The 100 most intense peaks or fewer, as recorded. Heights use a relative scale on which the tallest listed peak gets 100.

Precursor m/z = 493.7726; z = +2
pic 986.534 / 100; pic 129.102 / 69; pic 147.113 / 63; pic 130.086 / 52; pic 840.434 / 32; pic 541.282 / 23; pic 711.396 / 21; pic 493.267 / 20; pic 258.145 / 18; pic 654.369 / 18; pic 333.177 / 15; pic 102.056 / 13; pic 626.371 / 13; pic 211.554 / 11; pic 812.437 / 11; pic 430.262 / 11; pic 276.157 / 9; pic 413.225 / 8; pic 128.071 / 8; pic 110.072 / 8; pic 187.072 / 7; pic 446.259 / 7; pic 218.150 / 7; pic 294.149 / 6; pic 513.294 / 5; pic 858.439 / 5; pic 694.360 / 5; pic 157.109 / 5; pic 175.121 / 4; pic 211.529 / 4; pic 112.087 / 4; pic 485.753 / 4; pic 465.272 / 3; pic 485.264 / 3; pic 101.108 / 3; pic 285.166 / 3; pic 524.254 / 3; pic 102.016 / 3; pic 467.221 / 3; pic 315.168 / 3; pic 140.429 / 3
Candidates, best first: {"RQQQLGEK": 0.99}
Modified residues: none
Elemental formula: C40H71N15O14
Monoisotopic mass: 985.5305 Da
Error: +0.2 ppm
Share of listed intensity explained: 82%
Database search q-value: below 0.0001
Taxon: Bacillus subtilis
Observed mass: 985.531 Da
Fragment annotation: 147.113 y1, 276.157 y2, 333.177 y3, 446.259 y4, 285.166 b2, 413.225 b3, 541.282 b4, 654.369 b5, 711.396 b6, 840.434 b7, 129.102 y1-H2O, 130.086 y1-NH3, 258.145 y2-H2O, 315.168 y3-H2O, 812.437 y7-H2O, 524.254 b4-NH3, 694.360 b6-NH3, 626.371 a5, 485.264 precursor-NH3^2, 986.534 precursor, 187.072 internal GE, 101.108 immonium K, 102.056 immonium E, 112.087 immonium R-NH3

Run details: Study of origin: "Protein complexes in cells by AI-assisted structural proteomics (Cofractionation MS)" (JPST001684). Sample origin: Bacillus subtilis subsp. subtilis str. 168. Recorded for this sample: strain: 168. Proteins were subjected to digestion with trypsin. The mass spectrometer was Q Exactive.